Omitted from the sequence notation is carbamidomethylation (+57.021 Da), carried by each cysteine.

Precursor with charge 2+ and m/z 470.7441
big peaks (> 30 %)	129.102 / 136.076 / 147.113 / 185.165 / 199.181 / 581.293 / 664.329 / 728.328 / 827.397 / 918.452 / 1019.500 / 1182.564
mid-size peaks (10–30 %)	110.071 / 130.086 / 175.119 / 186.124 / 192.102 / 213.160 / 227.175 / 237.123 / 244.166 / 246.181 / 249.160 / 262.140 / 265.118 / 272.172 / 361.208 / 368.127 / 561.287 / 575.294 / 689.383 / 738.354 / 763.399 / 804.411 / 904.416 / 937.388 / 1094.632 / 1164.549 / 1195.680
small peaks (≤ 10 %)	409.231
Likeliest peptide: LVM(ox)GYVDK (99%)
Theoretical neutral mass: 939.4736 Da
Precursor error: +0.1 ppm
Share of listed intensity explained: 48%
Order not shown by the fragments: G4-Y5
Matched peaks: 129.102 [y(1)-H2O], 130.086 [y(1)-NH3], 136.076 [Y immonium], 147.113 [y(1)], 185.165 [a(2)], 213.160 [b(2)], 262.140 [y(2)], 361.208 [y(3)], 368.127 [internal M(ox)GY], 581.293 [y(5)], 664.329 [y(6)-CH4SO], 728.328 [y(6)], 763.399 [y(7)-CH4SO], 827.397 [y(7)]

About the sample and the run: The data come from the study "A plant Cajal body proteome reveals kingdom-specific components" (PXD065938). Taxon: Nicotiana benthamiana. The sample: material: leaf nuclear fractions and isolated Cajal bodies; extract: fluorescence-activated sorted nuclei and particles, crosslink reversed; method: label-free, Orbitrap Exploris 480, top20 HCD; pooled peak list. The enzyme used for digestion was trypsin. The software merged each recognised isotope cluster into one peak at charge 1.